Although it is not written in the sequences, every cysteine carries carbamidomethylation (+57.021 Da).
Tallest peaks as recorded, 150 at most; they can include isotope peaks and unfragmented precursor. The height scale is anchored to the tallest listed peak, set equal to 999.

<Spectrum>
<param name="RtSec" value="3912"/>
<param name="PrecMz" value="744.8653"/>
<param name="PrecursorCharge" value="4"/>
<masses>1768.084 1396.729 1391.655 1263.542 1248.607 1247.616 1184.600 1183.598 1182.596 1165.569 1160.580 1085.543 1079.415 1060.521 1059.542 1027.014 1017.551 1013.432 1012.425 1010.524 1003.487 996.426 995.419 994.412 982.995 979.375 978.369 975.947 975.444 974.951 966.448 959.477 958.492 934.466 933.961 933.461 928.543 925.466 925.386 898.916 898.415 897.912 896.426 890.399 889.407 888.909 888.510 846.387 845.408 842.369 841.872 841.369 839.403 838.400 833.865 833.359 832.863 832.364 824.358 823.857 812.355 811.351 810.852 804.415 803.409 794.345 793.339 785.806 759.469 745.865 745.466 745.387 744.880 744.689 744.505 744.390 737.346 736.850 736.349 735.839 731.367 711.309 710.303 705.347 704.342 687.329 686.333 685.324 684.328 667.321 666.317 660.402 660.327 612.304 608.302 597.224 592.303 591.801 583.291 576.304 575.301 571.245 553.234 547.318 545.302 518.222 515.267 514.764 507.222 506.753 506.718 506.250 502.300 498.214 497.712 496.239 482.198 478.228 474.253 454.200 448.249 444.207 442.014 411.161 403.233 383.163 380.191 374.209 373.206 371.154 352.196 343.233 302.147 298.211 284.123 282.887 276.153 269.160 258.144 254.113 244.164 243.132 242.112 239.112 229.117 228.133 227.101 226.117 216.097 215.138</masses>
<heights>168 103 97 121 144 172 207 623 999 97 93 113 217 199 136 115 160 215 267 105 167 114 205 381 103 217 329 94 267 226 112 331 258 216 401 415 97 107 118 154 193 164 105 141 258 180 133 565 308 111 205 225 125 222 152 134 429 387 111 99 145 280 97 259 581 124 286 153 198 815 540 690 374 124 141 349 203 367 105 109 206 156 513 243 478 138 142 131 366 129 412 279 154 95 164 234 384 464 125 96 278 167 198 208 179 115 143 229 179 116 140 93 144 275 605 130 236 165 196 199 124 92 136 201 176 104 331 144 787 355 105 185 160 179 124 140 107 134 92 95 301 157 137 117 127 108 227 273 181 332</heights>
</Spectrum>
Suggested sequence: DASHADLTNSVSGSTHTIPGPQVETTPEK
Probability: 0.99
Calculated mass: 2975.4108 Da
Precursor mass error: +7.1 ppm
Explained intensity: 54%
Bond coverage: 18 of 28
Assignments:
276.153,y2 +EK
373.206,y3 +P
474.253,y4 +T
575.301,y5 +T
704.342,y6 +E
803.409,y7 +V
514.764,y9 2+ +PQ
1085.543,y10 +G
1182.596,y11 +P
591.801,y11 2+
1396.729,y13 +TI
933.461,y18 2+
982.995,y19 2+ +V
411.161,b4
482.198,b5 +A
597.224,b6 +D
710.303,b7 +L
811.351,b8 +T
1012.425,b10 +NS
506.718,b10 2+
841.369,b17 2+
897.912,b18 2+ +I
974.951,b20 2+ +PG
258.144,y2-H2O
229.117,y4-NH3 2+
686.333,y6-H2O
506.250,y9-NH3 2+
1165.569,y11-NH3
583.291,y11-NH3 2+
793.339,b8-H2O
454.200,b9-H2O 2+
994.412,b10-H2O
497.712,b10-H2O 2+
832.364,b17-H2O 2+
888.909,b18-H2O 2+
889.407,b18-NH3 2+
383.163,a4
215.138,internal LT
216.097,internal TN
226.117,internal PQ
227.101,internal PE
228.133,internal QV
239.112,internal TH
352.196,internal HTI
380.191,internal PGPQ
444.207,internal DLTN
608.302,internal PGPQVE
374.209,y3 M+1
498.214,b10-H2O 2+ M+1
506.753,y9-NH3 2+ M+1
515.267,y9 2+ M+1
576.304,y5 M+1
592.303,y11 2+ M+1
705.347,y6 M+1
711.309,b7 M+1
794.345,b8-H2O M+1
804.415,y7 M+1
812.355,b8 M+1
832.863,b17-H2O 2+ M+1
833.359,b17-H2O 2+ M+2
833.865,b17-H2O 2+ M+3
841.872,b17 2+ M+1
842.369,b17 2+ M+2
898.415,b18 2+ M+1
898.916,b18 2+ M+2
933.961,y18 2+ M+1
934.466,y18 2+ M+2
975.444,b20 2+ M+1
975.947,b20 2+ M+2
995.419,b10-H2O M+1
996.426,b10-H2O M+2
1013.432,b10 M+1
1183.598,y11 M+1
1184.600,y11 M+2

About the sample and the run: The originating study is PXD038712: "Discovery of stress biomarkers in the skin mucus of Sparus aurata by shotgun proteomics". Species: Sparus aurata. Gilthead seabream were exposed to mild and more intense levels of different stressors (overcrowding, repeated net-handling, hypoxia) in triplicate tanks, with four fish per tank sampled. Skin mucus proteomes were profiled by shotgun proteomics to find minimally invasive stress biomarkers and stress-related pathway changes. enzyme=trypsin. The mass spectrometer used for acquisition was Q Exactive.